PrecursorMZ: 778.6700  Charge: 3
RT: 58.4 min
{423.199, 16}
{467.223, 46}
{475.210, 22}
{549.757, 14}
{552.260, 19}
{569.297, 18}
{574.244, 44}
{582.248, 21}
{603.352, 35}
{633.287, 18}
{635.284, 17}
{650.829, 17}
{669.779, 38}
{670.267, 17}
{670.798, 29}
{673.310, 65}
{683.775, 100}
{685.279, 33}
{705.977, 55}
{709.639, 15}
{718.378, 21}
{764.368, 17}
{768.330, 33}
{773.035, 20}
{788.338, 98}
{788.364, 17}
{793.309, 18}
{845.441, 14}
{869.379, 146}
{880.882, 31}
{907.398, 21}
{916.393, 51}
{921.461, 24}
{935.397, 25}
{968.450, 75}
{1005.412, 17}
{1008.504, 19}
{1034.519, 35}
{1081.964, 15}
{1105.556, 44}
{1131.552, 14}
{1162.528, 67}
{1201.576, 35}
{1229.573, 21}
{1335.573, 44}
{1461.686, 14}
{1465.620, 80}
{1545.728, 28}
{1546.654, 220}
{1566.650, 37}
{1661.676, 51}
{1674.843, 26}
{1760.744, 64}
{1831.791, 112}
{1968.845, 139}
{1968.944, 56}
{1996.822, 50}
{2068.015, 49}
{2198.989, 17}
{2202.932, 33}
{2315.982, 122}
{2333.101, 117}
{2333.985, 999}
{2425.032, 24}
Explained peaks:
mz,ion
467.223,y(3) +EYR
582.248,y(4) +D
768.330,y(5) +W
869.379,y(6) +T
968.450,y(7) +V
1162.528,y(9) +GH
1546.654,y(13)
1661.676,y(14) +D
1760.744,y(15) +V
880.882,y(15)^2+
1831.791,y(16) +A
916.393,y(16)^2+
1968.845,y(17) +H
705.977,y(18)^3+ +F
2202.932,y(19) +S
574.244,b(5)
673.310,b(6) +V
788.338,b(7) +D
683.775,b(13)^2+
1465.620,b(14) +V
1566.650,b(15) +T
1996.822,b(18) +WDE
907.398,y(16)-H2O^2+
2333.985,precursor
423.199,int. HAVD
Candidates:
- MSFHAVDPDGDGHVTWDEYR 0.99
Chemical formula: C102H140N28O34S
Bond coverage: 14 of 19
Stretches of unproven order: P8-D11, G12-H13, Y19-R20

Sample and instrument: Proteolysis: trypsin. Instrument used: timsTOF Pro.